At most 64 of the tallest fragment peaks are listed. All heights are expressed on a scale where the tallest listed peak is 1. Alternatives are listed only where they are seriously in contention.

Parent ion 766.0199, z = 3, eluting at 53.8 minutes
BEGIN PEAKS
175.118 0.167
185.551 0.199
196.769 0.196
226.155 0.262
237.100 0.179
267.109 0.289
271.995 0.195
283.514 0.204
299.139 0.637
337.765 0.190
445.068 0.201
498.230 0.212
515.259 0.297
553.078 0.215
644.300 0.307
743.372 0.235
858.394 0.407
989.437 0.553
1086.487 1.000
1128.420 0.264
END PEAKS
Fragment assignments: y1 +R at 175.118 | y4 +NPE at 515.259 | y5 +E at 644.300 | y6 +V at 743.372 | y7 +D at 858.394 | y8 +M at 989.437 | y9 +P at 1086.487 | y4-NH3 at 498.230 | a2 at 299.139 | internal PK at 226.155
Peptide: YYPKPTETTEPMDVENPER
Confidence in the match: strong
Formula: C100H150N24O36S
Mass error: +0.6 ppm
Explained intensity: 66%
Organism: Dicentrarchus labrax
Precursor neutral mass: 2295.038 Da
Stretches of unproven order: Y1-E10, N16-E18

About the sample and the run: The biological source of the sample is Dicentrarchus labrax. Conditions of this sample: material: liver; time: 85 days of feeding. The protein sample was treated with trypsin for digestion. Note that the instrument was Q Exactive.